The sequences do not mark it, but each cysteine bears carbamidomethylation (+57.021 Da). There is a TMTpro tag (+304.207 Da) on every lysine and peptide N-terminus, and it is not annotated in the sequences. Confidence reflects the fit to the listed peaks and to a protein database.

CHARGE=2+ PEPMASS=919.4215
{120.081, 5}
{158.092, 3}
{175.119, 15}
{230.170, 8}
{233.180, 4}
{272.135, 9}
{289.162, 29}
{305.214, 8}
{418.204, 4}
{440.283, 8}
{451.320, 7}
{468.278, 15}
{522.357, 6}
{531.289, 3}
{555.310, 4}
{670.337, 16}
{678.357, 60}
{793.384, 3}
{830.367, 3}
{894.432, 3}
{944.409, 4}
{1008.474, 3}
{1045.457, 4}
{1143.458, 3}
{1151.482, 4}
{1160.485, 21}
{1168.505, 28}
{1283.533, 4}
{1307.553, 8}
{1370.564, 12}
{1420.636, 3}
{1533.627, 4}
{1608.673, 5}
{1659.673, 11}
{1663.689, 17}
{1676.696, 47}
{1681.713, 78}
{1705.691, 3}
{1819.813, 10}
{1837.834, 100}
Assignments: 175.12 = y1 +R | 289.16 = y2 +N | 418.20 = y3 +E | 531.29 = y4 +I | 678.36 = y5 +F | 793.38 = y6 +D | 894.43 = y7 +T | 1008.47 = y8 +N | 1168.51 = y9 +C | 1283.53 = y10 +D | 1370.56 = y11 +S | 468.28 = b1 +Y | 555.31 = b2 +S | 670.34 = b3 +D | 830.37 = b4 +C | 944.41 = b5 +N | 1045.46 = b6 +T | 1160.49 = b7 +D | 1307.55 = b8 +F | 1420.64 = b9 +I | 158.09 = y1-NH3 | 272.14 = y2-NH3 | 1151.48 = y9-NH3 | 1143.46 = b7-NH3 | 440.28 = a1 | 1837.83 = precursor | 120.08 = immonium F | 305.21 = intact tag
Peptide candidates:
1) YSDCNTDFIENR (firm)
Modifications: only the fixed ones
Monoisotopic mass: 1836.8273 Da
Share of listed intensity explained: 66%
Bonds covered: 11 of 11
Source protein: MAC-inhibitory protein (LOC103048075, A0A9F2R1B0)
Taxon: Python bivittatus
Order not fixed by the main ion series: none

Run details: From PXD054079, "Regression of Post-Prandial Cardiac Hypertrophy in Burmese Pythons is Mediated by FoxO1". Species: Python bivittatus. The sample: material: heart ventricle tissue; mixed: pooled feeding timepoints (TMT multiplex). The protease used was trypsin. The data come from Q Exactive HF-X. Processing: isotope clusters collapsed and converted to charge 1; other peaks left as measured.